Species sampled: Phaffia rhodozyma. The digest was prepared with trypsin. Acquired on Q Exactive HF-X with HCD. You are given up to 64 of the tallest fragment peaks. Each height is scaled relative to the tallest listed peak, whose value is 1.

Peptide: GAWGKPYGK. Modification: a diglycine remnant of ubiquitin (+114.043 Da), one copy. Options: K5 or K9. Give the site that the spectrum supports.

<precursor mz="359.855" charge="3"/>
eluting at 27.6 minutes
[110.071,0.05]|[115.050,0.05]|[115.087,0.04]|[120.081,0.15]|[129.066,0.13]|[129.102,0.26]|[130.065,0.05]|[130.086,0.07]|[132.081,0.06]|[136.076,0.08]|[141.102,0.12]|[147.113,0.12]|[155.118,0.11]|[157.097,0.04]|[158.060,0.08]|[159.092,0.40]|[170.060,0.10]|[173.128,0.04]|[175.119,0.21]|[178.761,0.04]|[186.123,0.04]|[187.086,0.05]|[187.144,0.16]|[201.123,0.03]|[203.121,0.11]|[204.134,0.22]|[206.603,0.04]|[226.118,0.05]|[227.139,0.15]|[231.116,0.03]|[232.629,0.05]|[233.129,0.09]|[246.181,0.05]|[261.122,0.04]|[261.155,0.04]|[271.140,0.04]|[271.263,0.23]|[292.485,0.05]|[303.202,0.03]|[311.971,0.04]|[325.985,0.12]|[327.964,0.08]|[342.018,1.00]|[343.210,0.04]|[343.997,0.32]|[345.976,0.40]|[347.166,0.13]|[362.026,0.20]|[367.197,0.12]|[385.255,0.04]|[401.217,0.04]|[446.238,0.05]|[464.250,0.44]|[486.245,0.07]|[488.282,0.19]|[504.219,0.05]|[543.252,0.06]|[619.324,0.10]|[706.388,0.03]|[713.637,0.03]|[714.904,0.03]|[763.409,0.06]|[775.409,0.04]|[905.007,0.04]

The site that agrees with y2 at 204.134, y3 at 367.197 and y4 at 464.250 is K5 and not K9. The site is K5, that is, GAWGK(+114.04)PYGK.

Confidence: 0.99
Ion assignments: y4 464.250; Imm-W 159.092; y1-H2O 129.102; y2 204.134; b2 129.066; y3 367.197; y1 147.113; Imm-Y 136.076; y1-NH3 130.086; WGK(+114.04) internal 486.245; y6 763.409; y4(2+) 232.629; y4-H2O 446.238; y2-H2O 186.123; y5 706.388